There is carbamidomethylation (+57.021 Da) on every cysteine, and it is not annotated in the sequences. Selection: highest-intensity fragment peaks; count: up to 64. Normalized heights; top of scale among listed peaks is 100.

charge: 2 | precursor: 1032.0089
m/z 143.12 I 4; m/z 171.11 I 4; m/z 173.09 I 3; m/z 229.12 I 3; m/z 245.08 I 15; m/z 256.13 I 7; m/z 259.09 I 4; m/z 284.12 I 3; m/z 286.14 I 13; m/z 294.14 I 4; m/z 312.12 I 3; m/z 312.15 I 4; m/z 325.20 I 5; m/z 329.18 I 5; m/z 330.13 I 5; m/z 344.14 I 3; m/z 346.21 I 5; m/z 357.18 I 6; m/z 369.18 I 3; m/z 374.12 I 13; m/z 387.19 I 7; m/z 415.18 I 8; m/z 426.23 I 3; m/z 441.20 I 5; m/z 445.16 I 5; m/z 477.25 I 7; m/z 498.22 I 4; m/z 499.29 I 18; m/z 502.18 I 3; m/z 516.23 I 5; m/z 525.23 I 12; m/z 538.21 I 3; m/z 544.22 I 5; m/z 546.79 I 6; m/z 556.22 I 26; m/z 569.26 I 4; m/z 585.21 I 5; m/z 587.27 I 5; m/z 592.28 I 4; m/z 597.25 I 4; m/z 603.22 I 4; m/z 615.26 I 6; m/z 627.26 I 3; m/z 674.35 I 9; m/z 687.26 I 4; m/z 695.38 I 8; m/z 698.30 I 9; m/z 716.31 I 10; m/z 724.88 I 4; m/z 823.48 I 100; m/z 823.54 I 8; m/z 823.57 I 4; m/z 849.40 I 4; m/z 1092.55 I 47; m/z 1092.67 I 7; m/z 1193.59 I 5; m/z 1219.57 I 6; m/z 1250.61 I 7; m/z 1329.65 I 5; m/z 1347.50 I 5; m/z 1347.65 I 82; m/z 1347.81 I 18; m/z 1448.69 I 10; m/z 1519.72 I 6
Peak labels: y(5)+ = 499.29, y(8)+ = 823.48, y(11)++ = 546.79, y(14)++ = 674.35, y(15)++ = 724.88, b(2)+ = 171.11, b(3)+ = 286.14, b(4)+ = 415.18, b(5)+ = 544.22, b(6)+ = 615.26, b(7)+ = 716.31, b(6)-H2O+ = 597.25, b(7)-H2O+ = 698.30, a(2)+ = 143.12, a(4)+ = 387.19, a(5)+ = 516.23, a(6)+ = 587.27, int(TPG) = 256.13, int(DPA) = 284.12, int(EEA-H2O) = 312.12, int(PAR) = 325.20, int(EEA) = 330.13, int(TPGT) = 357.18, int(DEE) = 374.12, int(DEEA) = 445.16, int(PGTPGD) = 525.23
Match: GLDEEATPGTPGDPARPPASK
Match probability: 90%
Modifications: none
Chemical formula: C87H139N25O33
Mass error: +3.2 ppm
Matched intensity: 44%
Protein: Cytoplasmic tRNA 2-thiolation protein 1 (CTU1, Q7Z7A3)
Location: 323-343
Organism: Homo sapiens
Observed mass: 2062.003 Da

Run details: Sample source (organism): Homo sapiens. Recorded for this sample: clinical group: histologically normal; time: adult; material: CD8+ T cells; extract: basic reversed-phase peptide fractionation; method: basic reversed-phase fractionation, LTQ Orbitrap Elite; fraction: 16. For digestion, trypsin was used. The fragments were produced by HCD.